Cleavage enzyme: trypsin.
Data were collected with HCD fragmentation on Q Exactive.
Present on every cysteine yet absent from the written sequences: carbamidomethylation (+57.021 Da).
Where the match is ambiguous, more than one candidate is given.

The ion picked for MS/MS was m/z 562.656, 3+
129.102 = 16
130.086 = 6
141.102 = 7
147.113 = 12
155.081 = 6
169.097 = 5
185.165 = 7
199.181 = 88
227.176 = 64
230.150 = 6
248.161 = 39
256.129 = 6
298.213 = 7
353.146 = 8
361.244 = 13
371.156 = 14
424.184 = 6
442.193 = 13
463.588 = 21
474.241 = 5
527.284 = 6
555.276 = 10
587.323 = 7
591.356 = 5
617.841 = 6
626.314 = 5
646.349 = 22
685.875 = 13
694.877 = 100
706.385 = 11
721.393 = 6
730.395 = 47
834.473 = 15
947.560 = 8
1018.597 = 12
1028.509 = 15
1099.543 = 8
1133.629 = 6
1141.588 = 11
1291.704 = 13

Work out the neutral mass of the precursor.
1684.946 Da; that is (m/z − 1.00728) times 3.

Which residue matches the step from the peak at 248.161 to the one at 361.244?
gap=113.083; residue=leucine or isoleucine (L/I); residue mass=113.084

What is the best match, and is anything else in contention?
1. LLAPGTDAIKDMVITK (high, 99%)

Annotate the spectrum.
y(1) = 147.113 | y(2) = 248.161 | y(3) = 361.244 | y(5) = 591.356 | y(6) = 706.385 | y(7) = 834.473 | y(8) = 947.560 | y(9) = 1018.597 | y(10) = 1133.629 | y(11)²⁺ = 617.841 | y(12) = 1291.704 | y(12)²⁺ = 646.349 | y(13)²⁺ = 694.877 | y(13)³⁺ = 463.588 | y(14)²⁺ = 730.395 | b(2) = 227.176 | b(3) = 298.213 | y(1)-H2O = 129.102 | y(1)-NH3 = 130.086 | y(2)-H2O = 230.150 | y(13)-H2O²⁺ = 685.875 | b(8)-H2O = 721.393 | a(2) = 199.181 | AP-CO internal = 141.102 | PG internal = 155.081 | AP internal = 169.097 | PGT internal = 256.129 | PGTD internal = 371.156 | PGTDA internal = 442.193 | KDMV internal = 474.241 | PGTDAI internal = 555.276